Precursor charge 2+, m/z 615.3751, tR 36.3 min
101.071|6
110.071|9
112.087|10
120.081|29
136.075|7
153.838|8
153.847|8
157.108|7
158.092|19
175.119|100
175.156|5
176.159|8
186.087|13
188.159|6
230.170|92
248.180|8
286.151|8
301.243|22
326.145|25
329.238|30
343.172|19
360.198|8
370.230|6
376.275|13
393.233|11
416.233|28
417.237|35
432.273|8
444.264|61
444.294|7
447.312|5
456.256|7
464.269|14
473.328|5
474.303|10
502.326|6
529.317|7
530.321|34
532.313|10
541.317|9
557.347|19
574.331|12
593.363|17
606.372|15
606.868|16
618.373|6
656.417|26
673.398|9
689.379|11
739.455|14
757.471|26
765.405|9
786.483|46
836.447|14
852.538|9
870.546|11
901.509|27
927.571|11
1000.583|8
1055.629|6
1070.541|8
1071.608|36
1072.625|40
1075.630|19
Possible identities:
  (+229.16)-VDLVTIGQR | confident
Modified residues: a TMT 6/10/11-plex tag on the N-terminus; Calculated mass: 1228.7342 Da; Cleavages seen: 8 of 8; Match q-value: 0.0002; Species: Oceanidesulfovibrio marinus; Observed mass: 1228.736 Da
Assigned peaks:
101.071|6 = immonium Q
110.071|9 = unassigned
112.087|10 = immonium R-17
120.081|29 = unassigned
136.075|7 = unassigned
153.838|8 = unassigned
153.847|8 = unassigned
157.108|7 = y1-18
158.092|19 = y1-17
175.119|100 = y1
175.156|5 = unassigned
176.159|8 = unassigned
186.087|13 = internal GQ
188.159|6 = unassigned
230.170|92 = tag ion
248.180|8 = unassigned
286.151|8 = y2-17
301.243|22 = a1
326.145|25 = unassigned
329.238|30 = b1
343.172|19 = y3-17
360.198|8 = y3
370.230|6 = unassigned
376.275|13 = unassigned
393.233|11 = unassigned
416.233|28 = unassigned
417.237|35 = unassigned
432.273|8 = unassigned
444.264|61 = b2
444.294|7 = unassigned
447.312|5 = unassigned
456.256|7 = y4-17
464.269|14 = unassigned
473.328|5 = unassigned
474.303|10 = unassigned
502.326|6 = unassigned
529.317|7 = unassigned
530.321|34 = unassigned
532.313|10 = unassigned
541.317|9 = unassigned
557.347|19 = b3
574.331|12 = y5
593.363|17 = unassigned
606.372|15 = precursor-18^2+
606.868|16 = precursor-18^2+ 13C
618.373|6 = unassigned
656.417|26 = b4
673.398|9 = y6
689.379|11 = unassigned
739.455|14 = b5-18
757.471|26 = b5
765.405|9 = unassigned
786.483|46 = y7
836.447|14 = unassigned
852.538|9 = b6-18
870.546|11 = b6
901.509|27 = y8
927.571|11 = b7
1000.583|8 = unassigned
1055.629|6 = b8
1070.541|8 = unassigned
1071.608|36 = unassigned
1072.625|40 = unassigned
1075.630|19 = unassigned

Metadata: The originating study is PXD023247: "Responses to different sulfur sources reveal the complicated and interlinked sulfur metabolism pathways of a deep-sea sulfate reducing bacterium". organism=Oceanidesulfovibrio marinus. Recorded for this sample: run type: fraction series; strain: CS1; material: cells. Proteins were subjected to digestion with trypsin. Acquired on Q Exactive Plus with HCD.